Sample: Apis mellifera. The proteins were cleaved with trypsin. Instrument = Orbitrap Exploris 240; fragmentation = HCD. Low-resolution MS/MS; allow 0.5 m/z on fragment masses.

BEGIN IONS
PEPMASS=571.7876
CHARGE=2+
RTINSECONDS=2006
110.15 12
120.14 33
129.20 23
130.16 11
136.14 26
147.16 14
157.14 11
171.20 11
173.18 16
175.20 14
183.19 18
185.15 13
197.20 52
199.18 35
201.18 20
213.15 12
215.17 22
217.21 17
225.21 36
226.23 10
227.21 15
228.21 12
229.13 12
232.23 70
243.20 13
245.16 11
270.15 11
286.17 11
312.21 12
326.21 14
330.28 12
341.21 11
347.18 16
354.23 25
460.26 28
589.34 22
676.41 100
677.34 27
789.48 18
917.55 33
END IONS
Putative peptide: (pyro)-QIEISEIDGR
Assignment confidence: 0.99
Other contenders: none
Mods: cyclisation to pyroglutamate on the N-terminus
Formula: C48H79N13O19
Monoisotopic mass: 1141.5615 Da
Precursor error: -0.8 ppm
Bonds covered: 8 of 9
Neutral mass: 1141.561 Da
Matched peaks: 175.20: y1; 232.23: y2; 347.18: y3; 460.26: y4; 589.34: y5; 676.41: y6; 789.48: y7; 225.21: b2; 354.23: b3; 157.14: y1-H2O; 215.17: y2-NH3; 197.20: a2; 326.21: a3; 677.34: y6 M+1